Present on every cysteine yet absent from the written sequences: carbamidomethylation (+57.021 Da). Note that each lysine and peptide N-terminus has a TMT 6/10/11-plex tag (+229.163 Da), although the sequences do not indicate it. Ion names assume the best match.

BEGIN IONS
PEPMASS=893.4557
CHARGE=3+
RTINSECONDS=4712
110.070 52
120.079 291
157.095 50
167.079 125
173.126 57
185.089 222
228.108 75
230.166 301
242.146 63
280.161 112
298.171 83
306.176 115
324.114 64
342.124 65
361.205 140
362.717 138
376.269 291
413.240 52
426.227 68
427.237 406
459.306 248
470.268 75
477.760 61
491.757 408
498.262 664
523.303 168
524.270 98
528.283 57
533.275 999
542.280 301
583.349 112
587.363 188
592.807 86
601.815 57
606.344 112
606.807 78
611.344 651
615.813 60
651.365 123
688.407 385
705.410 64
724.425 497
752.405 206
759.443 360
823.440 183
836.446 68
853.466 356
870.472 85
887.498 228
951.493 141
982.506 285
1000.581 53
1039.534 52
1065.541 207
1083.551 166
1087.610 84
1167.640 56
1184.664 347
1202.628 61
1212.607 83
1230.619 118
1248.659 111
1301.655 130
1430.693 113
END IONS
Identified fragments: 376.269 [y1 +K], 523.303 [y2 +M[Oxidation]], 651.365 [y3 +Q], 752.405 [y4 +T], 823.440 [y5 +A], 951.493 [y6 +Q], 1248.659 [y9 +PSL], 361.205 [b1 +M], 498.262 [b2 +H], 611.344 [b3 +I], 306.176 [b3++], 724.425 [b4 +L], 362.717 [b4++], 853.466 [b5 +E], 427.237 [b5++], 982.506 [b6 +E], 491.757 [b6++], 1083.551 [b7 +T], 542.280 [b7++], 1230.619 [b8 +F], 615.813 [b8++], 1301.655 [b9 +A], 1430.693 [b10 +E], 459.306 [y2-CH4SO], 587.363 [y3-CH4SO], 688.407 [y4-CH4SO], 759.443 [y5-CH4SO], 887.498 [y6-CH4SO], 1000.581 [y7-CH4SO], 1087.610 [y8-CH4SO], 1184.664 [y9-CH4SO], 1065.541 [b7-H2O], 533.275 [b7-H2O++], 1212.607 [b8-H2O], 606.807 [b8-H2O++], 470.268 [a2], 583.349 [a3], 1202.628 [a8], 157.095 [int PS-CO], 167.079 [int PS-H2O], 185.089 [int PS], 242.146 [int LQ], 280.161 [int PSL-H2O], 298.171 [int PSL], 426.227 [int PSLQ], 110.070 [imm H], 120.079 [imm F], 230.166 [intact tag]
Best candidate: MHILEETFAEPSLQATQM[Oxidation]K (confidence 99%)
Monoisotopic mass: 2677.3861 Da | Mass error: -15.2 ppm | Intensity explained: 91% | Species: Mus musculus

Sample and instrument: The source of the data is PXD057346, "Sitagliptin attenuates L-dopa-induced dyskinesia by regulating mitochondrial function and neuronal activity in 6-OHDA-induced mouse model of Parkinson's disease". Taxonomy: Mus musculus. The protein sample was treated with trypsin for digestion. Instrument = Orbitrap Exploris 240; fragmentation = HCD.